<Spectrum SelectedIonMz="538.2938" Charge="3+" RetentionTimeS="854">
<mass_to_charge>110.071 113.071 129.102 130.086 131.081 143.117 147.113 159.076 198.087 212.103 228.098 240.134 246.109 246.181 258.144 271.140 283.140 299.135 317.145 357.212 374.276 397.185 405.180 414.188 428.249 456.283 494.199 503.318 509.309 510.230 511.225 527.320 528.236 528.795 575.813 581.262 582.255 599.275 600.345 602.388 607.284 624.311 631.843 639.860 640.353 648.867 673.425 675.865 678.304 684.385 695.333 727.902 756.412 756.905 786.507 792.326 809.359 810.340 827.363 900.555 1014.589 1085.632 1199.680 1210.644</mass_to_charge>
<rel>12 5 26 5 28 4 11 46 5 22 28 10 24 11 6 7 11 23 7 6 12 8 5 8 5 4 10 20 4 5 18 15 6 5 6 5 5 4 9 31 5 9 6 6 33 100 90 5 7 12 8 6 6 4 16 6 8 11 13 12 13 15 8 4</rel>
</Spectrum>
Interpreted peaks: 147.113 (y1), 246.181 (y2), 374.276 (y3), 503.318 (y4), 602.388 (y5), 673.425 (y6), 786.507 (y7), 900.555 (y8), 1014.589 (y9), 1085.632 (y10), 1199.680 (y11), 600.345 (y11++), 648.867 (y12++), 684.385 (y13++), 727.902 (y14++), 756.412 (y15++), 159.076 (b2), 246.109 (b3), 317.145 (b4), 528.236 (b6), 599.275 (b7), 827.363 (b9), 129.102 (y1-H2O), 130.086 (y1-NH3), 639.860 (y12-H2O++), 640.353 (y12-NH3++), 675.865 (y13-NH3++), 228.098 (b3-H2O), 299.135 (b4-H2O), 510.230 (b6-H2O), 581.262 (b7-H2O), 582.255 (b7-NH3), 809.359 (b9-H2O), 810.340 (b9-NH3), 131.081 (a2), 212.103 (int(PN)), 240.134 (int(EK-H2O)), 258.144 (int(EK)), 283.140 (int(APN)), 357.212 (int(VEK)), 397.185 (int(PNAN)), 428.249 (int(AVEK)), 456.283 (int(VEKV)), 511.225 (int(PNANN)), 624.311 (int(PNANNI))
Putative IDs:
1) TGSAPNANNIAVEKVK [near certain]
PTMs: none | Formula: C68H117N21O24 | Calculated mass: 1611.8580 Da | Matched intensity: 86% | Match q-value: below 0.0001 | Source protein: 4Fe-4S ferredoxin iron-sulfur binding domain protein (Amuc_0984, B2UQS8) | Residues: 138-153 | Species: Akkermansia muciniphila | Precursor neutral mass: 1611.860 Da

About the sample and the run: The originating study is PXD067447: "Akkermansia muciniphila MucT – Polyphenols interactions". The specimen is from Akkermansia muciniphila ATCC BAA-835. Experimental condition: strain: MucT (ATCC BAA-835); material: cells; medium: basal medium; treatment: vehicle control; time: 12 h. Protease used: trypsin. The instrument in this experiment was Orbitrap Exploris 480; ions were fragmented by HCD.